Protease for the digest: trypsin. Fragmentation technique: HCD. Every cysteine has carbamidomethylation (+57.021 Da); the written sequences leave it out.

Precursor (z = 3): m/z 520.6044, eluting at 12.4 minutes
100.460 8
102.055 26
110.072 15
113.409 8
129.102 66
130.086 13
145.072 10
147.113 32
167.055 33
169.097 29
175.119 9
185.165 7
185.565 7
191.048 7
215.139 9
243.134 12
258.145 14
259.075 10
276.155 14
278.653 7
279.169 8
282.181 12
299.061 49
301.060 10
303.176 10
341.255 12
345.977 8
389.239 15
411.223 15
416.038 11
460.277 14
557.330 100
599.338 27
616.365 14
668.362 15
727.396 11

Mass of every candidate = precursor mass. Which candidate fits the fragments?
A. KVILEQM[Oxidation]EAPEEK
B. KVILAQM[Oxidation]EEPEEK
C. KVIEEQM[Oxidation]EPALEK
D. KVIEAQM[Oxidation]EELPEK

C, which is KVIEEQM[Oxidation]EPALEK. The b and y ion matches total 3 for A, 3 for B, 9 for C and 3 for D.

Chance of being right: 99%
Fragment annotation: 102.055 immonium E; 129.102 y1-H2O; 130.086 y1-NH3; 147.113 y1; 169.097 internal PA; 215.139 internal IE-CO; 243.134 internal IE; 258.145 y2-H2O; 276.155 y2; 279.169 y5++; 282.181 internal PAL; 341.255 b3; 389.239 y3; 411.223 internal EPAL; 460.277 y4; 557.330 y5; 599.338 b5; 668.362 y6-H2O; 727.396 b6